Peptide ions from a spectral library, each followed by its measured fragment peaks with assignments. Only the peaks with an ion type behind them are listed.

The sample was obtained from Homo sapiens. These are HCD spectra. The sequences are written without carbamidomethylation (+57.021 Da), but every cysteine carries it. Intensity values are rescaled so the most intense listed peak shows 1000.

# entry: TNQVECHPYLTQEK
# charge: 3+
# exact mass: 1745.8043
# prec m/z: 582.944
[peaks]
101.072; 246 "imm Q"
102.055; 138 "imm E"
110.072; 367 "imm H"
129.103; 269 "y1-H2O"
130.086; 202 "y1-NH3"
136.076; 177 "imm Y"
147.113; 290 "y1"
199.072; 133 "b2-NH3"
216.098; 279 "b2"
244.130; 122 "y4-H2O++"
258.145; 129 "y2-H2O"
276.155; 98 "y2"
298.097; 96 "CH internal"
327.129; 83 "b3-NH3"
344.156; 97 "b3"
409.131; 93 "ECH-H2O internal"
427.140; 109 "ECH internal"
439.735; 136 "y7++"
505.264; 176 "y4"
508.265; 156 "y8++"
588.281; 188 "y9++"
618.348; 145 "y5"
643.796; 314 "y10-H2O++"
652.802; 199 "y10++"
702.335; 286 "y11++"
757.359; 109 "y12-H2O++"
757.854; 255 "y12-NH3++"
781.411; 155 "y6"
860.450; 68 "y7-H2O"
878.463; 1000 "y7"
1015.518; 110 "y8"
1175.552; 65 "y9"
1304.592; 67 "y10"
//
Confidence: 99%